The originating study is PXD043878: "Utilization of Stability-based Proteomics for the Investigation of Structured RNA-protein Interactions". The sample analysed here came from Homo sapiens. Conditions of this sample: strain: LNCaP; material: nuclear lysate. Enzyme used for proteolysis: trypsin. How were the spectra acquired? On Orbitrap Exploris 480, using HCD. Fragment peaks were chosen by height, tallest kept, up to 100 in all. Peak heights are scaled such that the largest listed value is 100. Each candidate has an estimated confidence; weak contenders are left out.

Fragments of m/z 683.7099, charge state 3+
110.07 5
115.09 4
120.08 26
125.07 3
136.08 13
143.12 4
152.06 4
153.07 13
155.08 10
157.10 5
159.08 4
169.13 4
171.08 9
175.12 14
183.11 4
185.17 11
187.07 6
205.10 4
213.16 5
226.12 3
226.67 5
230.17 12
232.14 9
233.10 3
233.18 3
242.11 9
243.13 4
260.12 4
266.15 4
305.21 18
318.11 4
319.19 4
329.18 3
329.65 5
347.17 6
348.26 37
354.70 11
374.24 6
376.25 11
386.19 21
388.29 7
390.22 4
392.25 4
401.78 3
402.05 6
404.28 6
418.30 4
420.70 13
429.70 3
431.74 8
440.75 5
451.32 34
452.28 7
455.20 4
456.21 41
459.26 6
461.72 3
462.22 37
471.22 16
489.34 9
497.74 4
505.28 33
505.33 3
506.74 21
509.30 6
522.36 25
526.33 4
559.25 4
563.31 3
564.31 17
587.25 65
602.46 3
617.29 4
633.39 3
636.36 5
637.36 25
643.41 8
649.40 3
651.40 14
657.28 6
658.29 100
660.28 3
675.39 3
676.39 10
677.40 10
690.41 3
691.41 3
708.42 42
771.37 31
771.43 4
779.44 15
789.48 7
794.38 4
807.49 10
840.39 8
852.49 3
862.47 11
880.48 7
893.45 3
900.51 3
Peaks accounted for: y1 at 451.32; y2 at 522.36; y3 at 651.40; y4 at 708.42; y5 at 807.49; b1 at 456.21; b2 at 587.25; b3 at 658.29; b4 at 771.37; y2-NH3 at 505.33; y3-H2O at 633.39; y4-H2O at 690.41; y5-H2O at 789.48; b5-H2O at 840.39; a2 at 559.25; internal STA-H2O at 242.11; internal STA at 260.12; tag ion at 305.21
Suggested sequence: (tmtpro)-C(triox)MALSTAVLVGEAK(tmtpro)
ID confidence: 90%
Molecular formula: C75[13C]14H155N17[15N]4O28S2
Precursor mass error: -3.1 ppm
Backbone bonds with an ion: 9 of 13
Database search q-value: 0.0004
Species: Homo sapiens
Precursor neutral mass: 2048.108 Da